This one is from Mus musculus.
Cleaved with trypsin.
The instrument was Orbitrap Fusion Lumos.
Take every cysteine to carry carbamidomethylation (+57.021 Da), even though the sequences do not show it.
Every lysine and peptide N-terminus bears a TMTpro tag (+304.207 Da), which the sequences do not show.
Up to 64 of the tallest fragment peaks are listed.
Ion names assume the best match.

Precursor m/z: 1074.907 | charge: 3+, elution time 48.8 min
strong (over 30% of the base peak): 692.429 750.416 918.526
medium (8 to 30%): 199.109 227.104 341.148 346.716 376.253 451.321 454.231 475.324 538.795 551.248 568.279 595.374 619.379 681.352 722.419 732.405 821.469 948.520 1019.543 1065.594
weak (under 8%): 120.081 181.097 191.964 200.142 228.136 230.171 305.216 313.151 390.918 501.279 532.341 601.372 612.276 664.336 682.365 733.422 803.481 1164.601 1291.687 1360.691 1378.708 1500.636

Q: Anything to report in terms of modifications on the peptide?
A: No, none to report.

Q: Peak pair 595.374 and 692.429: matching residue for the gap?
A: gap=97.055; residue=proline (P); residue mass=97.053

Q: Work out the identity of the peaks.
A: 120.081 [immonium F], 181.097 [int PT-H2O], 199.109 [int PT], 200.142 [int NL-CO], 227.104 [int PE], 228.136 [int NL], 305.216 [whole tag], 341.148 [int PEN], 346.716 [y4++], 376.253 [b1], 451.321 [y1], 454.231 [int PENL], 475.324 [b2], 532.341 [b3], 595.374 [y3], 601.372 [b4-H2O], 619.379 [b4], 692.429 [y4], 722.419 [a5], 732.405 [b5-H2O], 750.416 [b5], 821.469 [y5], 918.526 [y6], 948.520 [b7], 1019.543 [b8], 1065.594 [y7], 1291.687 [b12], 1360.691 [b13-H2O], 1378.708 [b13]

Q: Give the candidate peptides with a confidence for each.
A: AVGSMPTAGSAGSVPENLNLFPEPGSK
Confidence in the match: confident, 99%

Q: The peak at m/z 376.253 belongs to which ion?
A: m/z 376.253 is labelled b1, which refers to the first residue (A), charge 1+.

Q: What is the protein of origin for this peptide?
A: Stromal membrane-associated protein 2 (Smap2, Q7TN29), residues 227 to 253.

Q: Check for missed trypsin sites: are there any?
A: No site was missed.

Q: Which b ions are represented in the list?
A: b1, b2, b3, b4, b5, b7, b8, b12 and b13.